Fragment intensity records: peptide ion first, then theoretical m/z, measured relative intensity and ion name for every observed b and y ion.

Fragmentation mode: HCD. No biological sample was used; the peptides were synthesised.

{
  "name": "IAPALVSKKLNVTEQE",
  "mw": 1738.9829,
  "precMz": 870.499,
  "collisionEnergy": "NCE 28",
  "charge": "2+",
  "peaks": [[148.060, 20, "y1"], [185.128, 50, "b2"], [276.119, 130, "y2"], [282.181, 150, "b3"], [353.218, 80, "b4"], [405.162, 30, "y3"], [466.302, 100, "b5"], [506.209, 70, "y4"], [565.371, 70, "b6"], [605.278, 20, "y5"], [652.403, 10, "b7"], [668.422, 10, "b13++"], [694.393, 40, "y12++"], [719.321, 20, "y6"], [729.912, 10, "y13++"], [732.943, 50, "b14++"], [778.438, 999, "y14++"], [780.498, 10, "b8"], [796.972, 80, "b15++"], [813.957, 140, "y15++"], [832.405, 10, "y7"], [908.593, 30, "b9"], [960.500, 60, "y8"], [1021.677, 40, "b10"], [1088.595, 40, "y9"], [1135.720, 20, "b11"], [1175.627, 140, "y10"], [1234.788, 60, "b12"], [1274.695, 90, "y11"], [1335.836, 30, "b13"], [1387.779, 30, "y12"], [1458.816, 10, "y13"], [1464.878, 30, "b14"], [1555.869, 30, "y14"]]
}

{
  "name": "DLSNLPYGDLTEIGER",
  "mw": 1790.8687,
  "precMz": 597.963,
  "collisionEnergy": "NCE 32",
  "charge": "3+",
  "peaks": [[175.119, 400, "y1"], [229.118, 999, "b2"], [304.162, 40, "y2"], [316.150, 160, "b3"], [361.183, 180, "y3"], [430.193, 220, "b4"], [474.267, 380, "y4"], [543.277, 360, "b5"], [603.310, 120, "y5"], [625.307, 200, "y11++"], [681.849, 40, "y12++"], [704.357, 100, "y6"], [817.441, 160, "y7"], [932.468, 100, "y8"], [989.490, 260, "y9"], [1152.553, 180, "y10"], [1249.606, 200, "y11"]]
}

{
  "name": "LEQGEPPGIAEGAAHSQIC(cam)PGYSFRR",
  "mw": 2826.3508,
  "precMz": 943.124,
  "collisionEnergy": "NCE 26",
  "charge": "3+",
  "peaks": [[175.119, 20, "y1"], [243.134, 70, "b2"], [371.193, 60, "b3"], [428.214, 30, "b4"], [441.733, 20, "y7++"], [521.748, 10, "y8++"], [557.257, 100, "b5"], [654.309, 10, "b6"], [754.365, 10, "y12++"], [853.913, 40, "y15++"], [918.434, 20, "y16++"], [953.952, 50, "y17++"], [1039.005, 50, "y19++"], [1087.532, 140, "y20++"], [1136.058, 999, "y21++"], [1200.579, 30, "y22++"], [1229.090, 140, "y23++"], [1293.119, 60, "y24++"]]
}

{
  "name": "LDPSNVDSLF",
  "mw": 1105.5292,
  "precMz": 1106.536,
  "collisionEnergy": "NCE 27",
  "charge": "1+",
  "peaks": [[166.086, 13, "y1"], [229.118, 13, "b2"], [279.170, 13, "y2"], [413.203, 27, "b4"], [481.229, 27, "y4"], [527.246, 173, "b5"], [580.298, 67, "y5"], [626.314, 986, "b6"], [741.341, 186, "b7"], [828.373, 480, "b8"], [878.425, 999, "y8"], [941.457, 653, "b9"], [993.452, 27, "y9"]]
}

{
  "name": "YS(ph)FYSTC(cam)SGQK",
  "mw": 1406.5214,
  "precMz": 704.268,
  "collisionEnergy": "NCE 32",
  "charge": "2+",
  "peaks": [[147.113, 100, "y1"], [275.171, 40, "y2"], [331.069, 80, "b2"], [332.193, 140, "y3"], [419.225, 190, "y4"], [465.703, 30, "y8++"], [579.255, 280, "y5"], [680.303, 380, "y6"], [767.335, 999, "y7"], [930.399, 719, "y8"], [1077.467, 130, "y9"], [1244.465, 20, "y10"]]
}

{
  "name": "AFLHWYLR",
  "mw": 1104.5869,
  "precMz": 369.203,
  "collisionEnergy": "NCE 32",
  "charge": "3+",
  "peaks": [[175.119, 200, "y1"], [219.113, 30, "b2"], [235.132, 10, "b4++"], [288.203, 60, "y2"], [387.706, 599, "y5++"], [444.248, 50, "y6++"], [451.266, 320, "y3"], [517.782, 10, "y7++"], [637.346, 999, "y4"], [774.405, 210, "y5"], [887.489, 10, "y6"]]
}

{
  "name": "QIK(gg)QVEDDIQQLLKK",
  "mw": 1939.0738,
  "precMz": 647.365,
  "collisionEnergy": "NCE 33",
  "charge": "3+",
  "peaks": [[147.113, 430, "y1"], [242.150, 240, "b2"], [275.208, 519, "y2"], [379.250, 110, "y6++"], [388.292, 350, "y3"], [435.792, 330, "y7++"], [478.246, 140, "b7++"], [484.288, 210, "b3"], [493.306, 250, "y8++"], [501.376, 340, "y4"], [535.759, 60, "b8++"], [550.819, 200, "y9++"], [615.340, 350, "y10++"], [629.434, 539, "y5"], [656.331, 50, "b10++"], [664.875, 400, "y11++"], [728.904, 330, "y12++"], [757.493, 999, "y6"], [833.444, 30, "b13++"], [840.457, 110, "b6"], [849.973, 360, "y13++"], [870.577, 280, "y7"], [897.491, 50, "b14++"], [906.515, 40, "y14++"], [955.484, 100, "b7"], [985.604, 240, "y8"], [1070.511, 90, "b8"], [1100.631, 460, "y9"], [1183.595, 30, "b9"], [1229.674, 280, "y10"], [1311.654, 40, "b10"], [1328.742, 130, "y11"]]
}